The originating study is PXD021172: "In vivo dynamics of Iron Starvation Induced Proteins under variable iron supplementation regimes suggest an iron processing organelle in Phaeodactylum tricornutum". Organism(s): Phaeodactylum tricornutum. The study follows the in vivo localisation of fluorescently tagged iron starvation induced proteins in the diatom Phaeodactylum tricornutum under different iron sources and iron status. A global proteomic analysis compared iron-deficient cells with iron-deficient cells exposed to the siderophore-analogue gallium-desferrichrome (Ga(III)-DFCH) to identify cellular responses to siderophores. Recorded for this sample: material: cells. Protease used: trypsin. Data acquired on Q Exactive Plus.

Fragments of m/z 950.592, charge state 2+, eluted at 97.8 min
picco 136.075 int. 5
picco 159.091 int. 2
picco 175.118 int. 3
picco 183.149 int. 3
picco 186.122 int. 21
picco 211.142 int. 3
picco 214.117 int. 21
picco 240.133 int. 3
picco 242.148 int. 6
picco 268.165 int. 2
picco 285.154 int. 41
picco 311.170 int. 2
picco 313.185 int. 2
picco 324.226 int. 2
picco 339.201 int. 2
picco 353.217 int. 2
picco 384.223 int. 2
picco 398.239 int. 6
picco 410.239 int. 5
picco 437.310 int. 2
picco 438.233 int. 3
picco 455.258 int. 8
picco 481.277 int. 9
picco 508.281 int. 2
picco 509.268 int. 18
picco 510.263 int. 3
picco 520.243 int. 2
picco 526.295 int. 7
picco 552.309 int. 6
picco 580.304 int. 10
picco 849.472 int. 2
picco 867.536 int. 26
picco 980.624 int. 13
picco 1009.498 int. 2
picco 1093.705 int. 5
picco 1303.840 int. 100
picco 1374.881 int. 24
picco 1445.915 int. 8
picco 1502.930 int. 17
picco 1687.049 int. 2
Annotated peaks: 175.118 (y1 +R), 867.536 (y9), 980.624 (y10 +L), 1093.705 (y11 +L), 1303.840 (y13 +PL), 1374.881 (y14 +A), 1445.915 (y15 +A), 1502.930 (y16 +G), 1687.049 (y18 +AL), 214.117 (b2 +(cam)-GV), 285.154 (b3 +A), 398.239 (b4 +L), 455.258 (b5 +G), 526.295 (b6 +A), 508.281 (b6-H2O), 186.122 (a2), 183.149 (int PL-CO), 211.142 (int PL), 240.133 (int AAP), 242.148 (int ALG), 313.185 (int ALGA), 324.226 (int PLL), 353.217 (int AAPL), 437.310 (int PLLL)
Ranking:
#1 (cam)-GVALGAAPLLLPLLALGAGR - likely